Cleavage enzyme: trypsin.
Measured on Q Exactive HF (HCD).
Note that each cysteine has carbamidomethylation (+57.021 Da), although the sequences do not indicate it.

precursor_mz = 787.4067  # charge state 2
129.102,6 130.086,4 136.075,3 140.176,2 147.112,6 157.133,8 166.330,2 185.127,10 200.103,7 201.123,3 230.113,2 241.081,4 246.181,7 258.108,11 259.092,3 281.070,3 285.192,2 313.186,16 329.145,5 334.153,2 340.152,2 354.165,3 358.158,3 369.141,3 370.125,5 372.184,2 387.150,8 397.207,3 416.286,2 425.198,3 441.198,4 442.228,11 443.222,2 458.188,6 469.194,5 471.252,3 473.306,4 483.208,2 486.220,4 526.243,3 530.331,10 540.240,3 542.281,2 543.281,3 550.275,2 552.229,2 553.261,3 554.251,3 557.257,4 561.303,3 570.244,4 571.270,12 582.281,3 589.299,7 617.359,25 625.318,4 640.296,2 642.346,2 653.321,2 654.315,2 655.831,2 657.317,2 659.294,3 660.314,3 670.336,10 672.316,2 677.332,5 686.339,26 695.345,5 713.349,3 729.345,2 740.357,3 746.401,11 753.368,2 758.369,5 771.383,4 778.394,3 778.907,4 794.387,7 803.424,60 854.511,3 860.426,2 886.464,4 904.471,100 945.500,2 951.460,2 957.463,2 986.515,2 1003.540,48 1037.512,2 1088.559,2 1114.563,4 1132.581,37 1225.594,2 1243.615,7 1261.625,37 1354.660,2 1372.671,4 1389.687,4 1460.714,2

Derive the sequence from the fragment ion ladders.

A neutral mass of 1572.799 Da follows from the precursor at m/z 787.4067 with charge 2+.

y ladder, starting at 19.018 for water plus a proton, read from the C-terminus:
y1 147.112: +128.094 = K
y2 246.181: +99.069 = V
y4 416.286: +170.105 = a gap that fits A + V, or G + L/I (order open)
y5 473.306: +57.020 = G
y6 530.331: +57.025 = G
y7 617.359: +87.028 = S
y8 746.401: +129.042 = E
y9 803.424: +57.023 = G
y10 904.471: +101.047 = T
y11 1003.540: +99.069 = V
y12 1132.581: +129.041 = E
y13 1261.625: +129.044 = E
y14 1389.687: +128.062 = Q
y15 1460.714: +71.027 = A
Taking the last y ion from MH+ leaves 113.09 = L/I

Reading from the N-terminal end, the b series starts at a proton (1.007):
b2 185.127: +184.120 = a gap that fits A + L/I (order open)
b3 313.186: +128.059 = Q
b4 442.228: +129.042 = E
b5 571.270: +129.042 = E
b6 670.336: +99.066 = V
b7 771.383: +101.047 = T

What the steps support is LAQEEVTGESGG<170.105>VK; they leave the rest open. Each L may be isoleucine.

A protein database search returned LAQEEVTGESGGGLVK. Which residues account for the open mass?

170.105: GL, 170.106 by calculation
Total: 1572.800 Da calculated, 1572.799 Da from the precursor.

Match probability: 99%
Labelled peaks:
mz,ion
904.471,y10
803.424,y9
1003.540,y11
1132.581,y12
1261.625,y13
686.339,y14-H2O²⁺
617.359,y7
313.186,b3
571.270,b5
258.108,int. QE
746.401,y8
442.228,b4
670.336,b6
530.331,y6
185.127,b2
387.150,int. QEE
157.133,a2
246.181,y2
200.103,int. AQ
1243.615,y13-H2O
129.102,y1-H2O
147.112,y1
458.188,int. AQEE
695.345,y14²⁺
329.145,int. AQE
473.306,y5
1114.563,y12-H2O
771.383,b7
241.081,int. EE-H2O
1389.687,y14
130.086,y1-NH3
886.464,y10-H2O
486.220,int. QEEV
358.158,int. EEV
553.261,b5-H2O
259.092,int. EE
425.198,b4-NH3
201.123,int. VT
778.394,p-H2O²⁺
369.141,int. QEE-H2O
285.192,a3
230.113,int. QE-CO
642.346,a6
340.152,int. EEV-H2O
986.515,y11-NH3
416.286,y4
1460.714,y15
753.368,b7-H2O